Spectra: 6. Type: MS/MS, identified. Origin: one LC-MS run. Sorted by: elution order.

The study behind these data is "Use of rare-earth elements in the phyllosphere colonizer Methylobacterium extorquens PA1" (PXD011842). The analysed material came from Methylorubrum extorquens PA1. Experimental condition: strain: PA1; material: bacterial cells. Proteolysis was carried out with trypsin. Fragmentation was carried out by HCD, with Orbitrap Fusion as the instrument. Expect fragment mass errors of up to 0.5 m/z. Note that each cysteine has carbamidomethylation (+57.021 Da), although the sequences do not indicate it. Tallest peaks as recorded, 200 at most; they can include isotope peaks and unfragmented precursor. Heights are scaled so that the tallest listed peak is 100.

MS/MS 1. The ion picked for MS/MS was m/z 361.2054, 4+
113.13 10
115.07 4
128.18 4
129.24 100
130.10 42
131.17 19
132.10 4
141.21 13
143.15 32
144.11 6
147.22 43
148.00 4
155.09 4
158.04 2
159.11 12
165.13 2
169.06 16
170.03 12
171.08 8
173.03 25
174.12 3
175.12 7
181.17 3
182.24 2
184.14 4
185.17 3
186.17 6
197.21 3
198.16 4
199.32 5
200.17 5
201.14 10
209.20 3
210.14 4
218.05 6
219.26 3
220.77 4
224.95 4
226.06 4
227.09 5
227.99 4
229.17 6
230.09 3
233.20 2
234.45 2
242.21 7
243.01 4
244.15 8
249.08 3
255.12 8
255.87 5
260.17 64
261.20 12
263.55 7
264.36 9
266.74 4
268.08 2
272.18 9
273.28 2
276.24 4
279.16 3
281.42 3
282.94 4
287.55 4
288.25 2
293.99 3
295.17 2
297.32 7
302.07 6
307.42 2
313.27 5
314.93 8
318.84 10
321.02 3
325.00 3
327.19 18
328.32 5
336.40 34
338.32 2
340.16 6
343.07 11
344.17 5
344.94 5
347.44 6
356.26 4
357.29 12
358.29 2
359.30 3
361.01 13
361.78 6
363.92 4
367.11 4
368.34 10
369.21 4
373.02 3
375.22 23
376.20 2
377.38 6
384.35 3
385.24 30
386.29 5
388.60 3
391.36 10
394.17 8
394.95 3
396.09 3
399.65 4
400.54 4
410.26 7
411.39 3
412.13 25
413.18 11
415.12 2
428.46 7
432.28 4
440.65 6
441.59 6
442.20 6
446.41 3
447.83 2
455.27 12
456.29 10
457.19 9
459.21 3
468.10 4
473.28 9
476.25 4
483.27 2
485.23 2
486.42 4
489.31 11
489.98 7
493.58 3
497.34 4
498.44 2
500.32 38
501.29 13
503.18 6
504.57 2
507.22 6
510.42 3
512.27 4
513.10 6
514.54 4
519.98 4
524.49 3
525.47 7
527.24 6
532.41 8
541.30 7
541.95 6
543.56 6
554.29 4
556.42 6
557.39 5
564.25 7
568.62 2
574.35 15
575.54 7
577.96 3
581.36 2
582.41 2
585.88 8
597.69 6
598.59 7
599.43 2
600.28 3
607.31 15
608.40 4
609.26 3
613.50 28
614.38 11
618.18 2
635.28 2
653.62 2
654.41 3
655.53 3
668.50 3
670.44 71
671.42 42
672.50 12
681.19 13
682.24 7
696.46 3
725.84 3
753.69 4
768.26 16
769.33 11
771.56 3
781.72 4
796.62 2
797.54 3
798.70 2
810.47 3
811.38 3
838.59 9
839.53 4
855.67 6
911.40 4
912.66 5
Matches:
#1 TGLDRIDPAKDLK (firm, 99%)
Bonds covered: 8 of 12
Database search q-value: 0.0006
Peak annotations: y1 +K 147.22, y2 +L 260.17, y3 +D 375.22, y5 +AK 574.35, y6 2+ +P 336.40, y7 2+ +D 394.17, y10 2+ +DRI 585.88, b2 +TG 159.11, b3 +L 272.18, y3 13C 376.20, y5 13C 575.54

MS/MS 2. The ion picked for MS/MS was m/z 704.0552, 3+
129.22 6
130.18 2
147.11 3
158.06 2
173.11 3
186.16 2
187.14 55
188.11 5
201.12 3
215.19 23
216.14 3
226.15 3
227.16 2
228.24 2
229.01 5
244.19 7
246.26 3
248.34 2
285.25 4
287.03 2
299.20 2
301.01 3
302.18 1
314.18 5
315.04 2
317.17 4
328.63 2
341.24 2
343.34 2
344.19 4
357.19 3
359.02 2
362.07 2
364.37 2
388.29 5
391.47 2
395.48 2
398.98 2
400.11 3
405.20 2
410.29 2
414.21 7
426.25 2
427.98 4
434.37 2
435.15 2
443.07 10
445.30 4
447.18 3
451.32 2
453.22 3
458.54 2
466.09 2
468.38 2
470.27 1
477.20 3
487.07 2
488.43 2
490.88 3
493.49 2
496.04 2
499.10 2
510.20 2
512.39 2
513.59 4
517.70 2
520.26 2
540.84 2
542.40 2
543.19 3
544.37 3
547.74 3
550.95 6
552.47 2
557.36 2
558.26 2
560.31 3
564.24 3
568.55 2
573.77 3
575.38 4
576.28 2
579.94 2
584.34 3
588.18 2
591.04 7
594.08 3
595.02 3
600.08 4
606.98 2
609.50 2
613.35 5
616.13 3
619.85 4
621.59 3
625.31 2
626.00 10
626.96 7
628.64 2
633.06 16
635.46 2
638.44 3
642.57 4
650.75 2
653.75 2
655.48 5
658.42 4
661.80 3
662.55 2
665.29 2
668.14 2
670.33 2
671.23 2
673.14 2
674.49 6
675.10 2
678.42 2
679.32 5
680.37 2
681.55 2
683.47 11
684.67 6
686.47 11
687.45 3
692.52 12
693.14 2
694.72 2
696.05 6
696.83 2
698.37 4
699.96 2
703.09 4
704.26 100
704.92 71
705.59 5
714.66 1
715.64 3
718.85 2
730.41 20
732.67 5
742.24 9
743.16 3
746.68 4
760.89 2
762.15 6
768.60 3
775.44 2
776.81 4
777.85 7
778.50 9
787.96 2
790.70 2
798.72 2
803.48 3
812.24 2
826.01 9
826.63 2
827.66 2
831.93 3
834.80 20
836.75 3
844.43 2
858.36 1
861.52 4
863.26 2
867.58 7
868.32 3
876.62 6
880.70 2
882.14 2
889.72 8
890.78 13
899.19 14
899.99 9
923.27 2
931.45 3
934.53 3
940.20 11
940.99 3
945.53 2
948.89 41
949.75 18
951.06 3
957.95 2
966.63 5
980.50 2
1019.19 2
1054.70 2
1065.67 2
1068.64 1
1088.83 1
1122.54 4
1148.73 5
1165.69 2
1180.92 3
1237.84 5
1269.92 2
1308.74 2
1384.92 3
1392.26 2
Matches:
#1 TIVENAVNSKDHTTLVAAVK (firm, 99%)
Bonds covered: 12 of 19
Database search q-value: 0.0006
Peak annotations: y1 +K 147.11, y2 +V 246.26, y3 +A 317.17, y4 +A 388.29, y5 2+ +V 244.19, y13 2+ 692.52, y14 2+ +V 742.24, y15 2+ +A 777.85, y16 2+ +N 834.80, y17 2+ +E 899.19, y18 2+ +V 948.89, y18 3+ 633.06, b2 +TI 215.19, b3 +V 314.18, b4 +E 443.07, b5 +N 557.36, b12 1308.74, y1-H2O 129.22, a2 187.14, y7-H2O or y13-H2O 2+ 683.47

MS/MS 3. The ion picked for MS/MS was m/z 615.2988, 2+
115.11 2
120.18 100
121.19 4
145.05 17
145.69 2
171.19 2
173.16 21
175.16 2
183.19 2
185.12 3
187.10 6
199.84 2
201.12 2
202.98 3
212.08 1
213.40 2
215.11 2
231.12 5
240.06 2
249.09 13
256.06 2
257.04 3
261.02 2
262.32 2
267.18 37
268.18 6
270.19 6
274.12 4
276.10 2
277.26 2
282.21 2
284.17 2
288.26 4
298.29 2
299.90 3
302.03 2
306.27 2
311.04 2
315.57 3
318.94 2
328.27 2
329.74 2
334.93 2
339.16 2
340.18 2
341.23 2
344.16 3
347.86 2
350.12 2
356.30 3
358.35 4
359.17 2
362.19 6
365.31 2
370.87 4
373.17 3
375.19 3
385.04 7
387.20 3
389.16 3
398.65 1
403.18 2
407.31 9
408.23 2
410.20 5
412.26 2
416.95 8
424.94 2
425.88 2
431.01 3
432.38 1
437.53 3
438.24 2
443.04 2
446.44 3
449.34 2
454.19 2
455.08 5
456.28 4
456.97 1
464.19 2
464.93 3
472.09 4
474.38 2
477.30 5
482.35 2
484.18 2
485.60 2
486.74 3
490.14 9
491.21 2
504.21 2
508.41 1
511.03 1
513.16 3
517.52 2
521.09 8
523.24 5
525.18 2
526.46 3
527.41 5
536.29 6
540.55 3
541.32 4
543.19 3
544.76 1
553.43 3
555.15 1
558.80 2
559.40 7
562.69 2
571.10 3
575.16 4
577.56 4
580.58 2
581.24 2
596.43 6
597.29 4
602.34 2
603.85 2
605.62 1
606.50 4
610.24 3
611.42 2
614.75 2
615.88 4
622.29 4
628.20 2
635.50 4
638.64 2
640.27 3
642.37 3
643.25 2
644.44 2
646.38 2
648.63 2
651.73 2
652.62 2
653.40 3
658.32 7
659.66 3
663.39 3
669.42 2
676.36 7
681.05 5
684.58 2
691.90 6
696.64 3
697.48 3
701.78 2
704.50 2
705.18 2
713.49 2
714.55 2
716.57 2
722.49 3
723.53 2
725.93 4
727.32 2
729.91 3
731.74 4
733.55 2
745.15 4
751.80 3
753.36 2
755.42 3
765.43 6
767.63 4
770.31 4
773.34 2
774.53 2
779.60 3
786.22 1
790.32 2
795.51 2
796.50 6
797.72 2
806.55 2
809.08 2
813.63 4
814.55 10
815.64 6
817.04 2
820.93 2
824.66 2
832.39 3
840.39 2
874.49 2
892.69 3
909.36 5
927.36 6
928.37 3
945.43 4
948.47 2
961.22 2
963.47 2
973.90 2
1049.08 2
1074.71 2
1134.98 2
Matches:
#1 TATESSVSSLFT (firm, 99%)
Bonds covered: 7 of 11
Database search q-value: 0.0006
From protein: Ribose-phosphate pyrophosphokinase (prs, A0A1S1P580)
Peak annotations: y2 +FT 267.18, y6 653.40, b2 +TA 173.16, b3 +T 274.12, b4 +E 403.18, b5 +S 490.14, b7 +SV 676.36, b10 +SSL 963.47, y2-H2O 249.09, y5-H2O 536.29, b7-H2O 658.32, b9-H2O 832.39, a2 145.05, a4 375.19, b5 13C 491.21

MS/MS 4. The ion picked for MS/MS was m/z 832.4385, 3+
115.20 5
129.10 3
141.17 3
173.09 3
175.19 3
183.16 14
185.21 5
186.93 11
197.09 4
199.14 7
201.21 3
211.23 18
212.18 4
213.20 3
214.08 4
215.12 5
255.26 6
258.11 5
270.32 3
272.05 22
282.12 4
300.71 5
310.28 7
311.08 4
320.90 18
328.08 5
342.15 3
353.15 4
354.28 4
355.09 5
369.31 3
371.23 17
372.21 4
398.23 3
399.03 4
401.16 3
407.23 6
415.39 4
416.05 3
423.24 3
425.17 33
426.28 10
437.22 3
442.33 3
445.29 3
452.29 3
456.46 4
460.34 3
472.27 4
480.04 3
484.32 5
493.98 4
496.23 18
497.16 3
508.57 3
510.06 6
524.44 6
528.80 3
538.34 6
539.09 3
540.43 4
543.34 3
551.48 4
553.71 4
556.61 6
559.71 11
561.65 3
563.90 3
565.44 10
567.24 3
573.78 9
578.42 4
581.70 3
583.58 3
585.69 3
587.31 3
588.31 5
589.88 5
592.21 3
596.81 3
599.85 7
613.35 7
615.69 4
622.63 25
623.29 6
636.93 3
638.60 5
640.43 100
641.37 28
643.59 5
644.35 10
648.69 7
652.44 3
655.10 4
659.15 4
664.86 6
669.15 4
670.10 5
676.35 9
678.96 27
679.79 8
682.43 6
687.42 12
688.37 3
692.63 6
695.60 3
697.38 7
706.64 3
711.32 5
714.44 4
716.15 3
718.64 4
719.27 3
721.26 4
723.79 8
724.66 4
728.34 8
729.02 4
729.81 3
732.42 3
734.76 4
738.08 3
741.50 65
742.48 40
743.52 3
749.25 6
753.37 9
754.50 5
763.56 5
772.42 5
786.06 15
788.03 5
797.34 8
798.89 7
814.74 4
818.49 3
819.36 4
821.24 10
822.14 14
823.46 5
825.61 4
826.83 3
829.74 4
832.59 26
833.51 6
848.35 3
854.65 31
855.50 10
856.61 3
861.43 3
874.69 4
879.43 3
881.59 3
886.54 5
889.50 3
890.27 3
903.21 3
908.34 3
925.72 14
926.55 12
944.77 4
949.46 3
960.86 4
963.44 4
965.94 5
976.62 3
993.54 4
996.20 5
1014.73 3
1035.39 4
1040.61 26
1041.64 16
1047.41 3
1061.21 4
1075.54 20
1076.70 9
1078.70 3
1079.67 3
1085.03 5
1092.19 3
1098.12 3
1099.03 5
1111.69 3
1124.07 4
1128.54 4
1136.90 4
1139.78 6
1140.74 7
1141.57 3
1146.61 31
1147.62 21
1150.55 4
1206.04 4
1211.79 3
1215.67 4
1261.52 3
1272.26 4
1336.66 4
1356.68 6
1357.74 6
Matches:
#1 VSTYHVMAGEAPLVDAITPTAVPR (firm, 98%)
Bonds covered: 17 of 23
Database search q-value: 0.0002
Peak annotations: y1 +R 175.19, y3 +VP 371.23, y4 +A 442.33, y5 +T 543.34, y6 +P 640.43, y6 2+ 320.90, y7 +T 741.50, y8 +I 854.65, y9 +A 925.72, y10 +D 1040.61, y11 +V 1139.78, b5 588.31, b6 +V 687.42, b7 +M 818.49, b8 +A 889.50, b10 +GE 1075.54, b11 +A 1146.61, b11 2+ 573.78, b12 2+ +P 622.63, b13 +L 1356.68, b13 2+ 678.96, b14 2+ +V 728.34, b15 2+ +D 786.06, y3 13C 372.21, y6 13C 641.37, b6 13C 688.37, y7 13C 742.48, y8 13C 855.50, y10 13C 1041.64, b10 13C 1076.70, b11 13C 1147.62, b13 13C 1357.74

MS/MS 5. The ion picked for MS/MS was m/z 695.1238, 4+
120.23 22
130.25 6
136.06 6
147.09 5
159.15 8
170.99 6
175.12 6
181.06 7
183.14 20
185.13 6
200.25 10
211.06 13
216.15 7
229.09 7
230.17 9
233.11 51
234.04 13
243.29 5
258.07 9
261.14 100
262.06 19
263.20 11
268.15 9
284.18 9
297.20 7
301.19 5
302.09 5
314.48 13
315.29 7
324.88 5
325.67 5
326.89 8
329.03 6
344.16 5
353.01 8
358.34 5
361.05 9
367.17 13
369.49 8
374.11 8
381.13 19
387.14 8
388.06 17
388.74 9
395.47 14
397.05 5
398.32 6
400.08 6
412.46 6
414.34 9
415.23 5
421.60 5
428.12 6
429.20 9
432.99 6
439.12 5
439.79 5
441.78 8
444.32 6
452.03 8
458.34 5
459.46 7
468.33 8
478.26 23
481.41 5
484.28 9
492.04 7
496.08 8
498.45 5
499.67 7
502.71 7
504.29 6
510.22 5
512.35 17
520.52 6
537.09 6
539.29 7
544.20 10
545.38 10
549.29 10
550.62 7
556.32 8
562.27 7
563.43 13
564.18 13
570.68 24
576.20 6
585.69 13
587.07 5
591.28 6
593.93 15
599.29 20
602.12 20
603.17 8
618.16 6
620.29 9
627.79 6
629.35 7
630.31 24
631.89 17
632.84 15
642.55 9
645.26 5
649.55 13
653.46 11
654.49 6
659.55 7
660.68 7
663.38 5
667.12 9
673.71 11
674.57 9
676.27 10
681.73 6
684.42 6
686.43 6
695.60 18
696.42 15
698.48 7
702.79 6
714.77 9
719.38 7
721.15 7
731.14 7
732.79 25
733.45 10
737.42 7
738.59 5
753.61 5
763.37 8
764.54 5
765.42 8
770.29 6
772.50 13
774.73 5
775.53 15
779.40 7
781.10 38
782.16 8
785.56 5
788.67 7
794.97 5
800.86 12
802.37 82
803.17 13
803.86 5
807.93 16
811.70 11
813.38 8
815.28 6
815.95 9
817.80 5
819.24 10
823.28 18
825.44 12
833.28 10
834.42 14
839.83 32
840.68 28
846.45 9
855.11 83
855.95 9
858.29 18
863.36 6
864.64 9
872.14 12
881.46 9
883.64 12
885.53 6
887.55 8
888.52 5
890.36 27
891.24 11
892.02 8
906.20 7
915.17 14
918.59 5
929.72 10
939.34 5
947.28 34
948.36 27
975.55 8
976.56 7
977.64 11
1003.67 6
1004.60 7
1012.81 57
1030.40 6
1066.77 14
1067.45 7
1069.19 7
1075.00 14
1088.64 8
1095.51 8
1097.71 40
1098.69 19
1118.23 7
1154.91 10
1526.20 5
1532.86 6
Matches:
#1 FLLPLGLMLAPGM[Oxidation]RFDVDGKEVTGGK (good, 85%)
#2 other (speculative, 15%)
Bonds covered: 7 of 25
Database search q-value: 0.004
From protein: Invasion-associated locus B family protein (BK022_24090, A0A1S1P127)
Peak annotations: y1 +K 147.09, y8 775.53, y16 2+ 855.11, y18 2+ +LA 947.28, y18 3+ 631.89, y19 2+ +M 1012.81, y21 2+ +GL 1097.71, y23 3+ +PL 802.37, b3 +FLL 374.11, b8 885.53, a2 233.11, y3 or b2 261.14, y24 3+ or b23 3+ 839.83, y9 or y17 2+ 890.36

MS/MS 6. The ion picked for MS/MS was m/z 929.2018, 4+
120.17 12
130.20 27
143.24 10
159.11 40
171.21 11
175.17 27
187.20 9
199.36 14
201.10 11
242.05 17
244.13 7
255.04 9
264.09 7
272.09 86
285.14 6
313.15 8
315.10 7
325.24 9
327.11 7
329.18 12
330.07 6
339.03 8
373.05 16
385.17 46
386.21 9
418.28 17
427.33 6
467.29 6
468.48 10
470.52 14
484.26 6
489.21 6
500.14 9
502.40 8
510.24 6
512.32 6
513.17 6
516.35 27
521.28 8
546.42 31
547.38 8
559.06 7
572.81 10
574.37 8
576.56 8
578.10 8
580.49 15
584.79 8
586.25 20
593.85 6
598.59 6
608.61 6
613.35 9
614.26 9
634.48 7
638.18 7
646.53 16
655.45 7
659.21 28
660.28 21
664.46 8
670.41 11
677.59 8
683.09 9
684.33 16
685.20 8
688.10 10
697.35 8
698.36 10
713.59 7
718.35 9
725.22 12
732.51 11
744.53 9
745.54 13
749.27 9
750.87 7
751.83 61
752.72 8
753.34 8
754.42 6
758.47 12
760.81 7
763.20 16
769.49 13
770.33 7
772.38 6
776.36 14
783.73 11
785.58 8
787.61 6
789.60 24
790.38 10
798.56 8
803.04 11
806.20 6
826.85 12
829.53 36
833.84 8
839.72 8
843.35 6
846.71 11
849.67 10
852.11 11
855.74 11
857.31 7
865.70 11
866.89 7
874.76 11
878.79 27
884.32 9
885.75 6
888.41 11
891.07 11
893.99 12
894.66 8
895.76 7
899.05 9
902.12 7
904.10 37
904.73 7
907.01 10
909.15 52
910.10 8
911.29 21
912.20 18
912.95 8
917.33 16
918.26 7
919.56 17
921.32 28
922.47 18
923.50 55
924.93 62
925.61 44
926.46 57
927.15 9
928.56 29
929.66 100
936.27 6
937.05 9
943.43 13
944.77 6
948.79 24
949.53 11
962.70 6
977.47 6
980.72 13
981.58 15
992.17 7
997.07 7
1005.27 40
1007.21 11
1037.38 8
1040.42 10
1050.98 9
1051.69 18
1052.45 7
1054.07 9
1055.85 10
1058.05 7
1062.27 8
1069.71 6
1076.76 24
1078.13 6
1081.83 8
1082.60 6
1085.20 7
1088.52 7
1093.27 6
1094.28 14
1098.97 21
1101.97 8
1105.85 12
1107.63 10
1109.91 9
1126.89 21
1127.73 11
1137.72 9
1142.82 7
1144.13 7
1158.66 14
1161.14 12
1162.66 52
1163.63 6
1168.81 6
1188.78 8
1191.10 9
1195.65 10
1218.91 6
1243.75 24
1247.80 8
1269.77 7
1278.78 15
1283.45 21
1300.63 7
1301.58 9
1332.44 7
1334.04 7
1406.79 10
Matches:
#1 IVRDEHGSEFPQGAEDQLWGAIGAVFDSWMIPR (firm, 99%)
Bonds covered: 11 of 32
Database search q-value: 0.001
Peak annotations: y1 +R 175.17, y2 +P 272.09, y3 +I 385.17, y4 +M 516.35, y8 1051.69, y11 +GAV 1278.78, b4 484.26, b5 +E 613.35, b9 2+ 512.32, b11 2+ +FP 634.48, b18 2+ 1005.27, y6-NH3 772.38, b4-NH3 467.29, precursor-H2O 4+ 924.93, immonium F 120.17, immonium W 159.11, y3 13C 386.21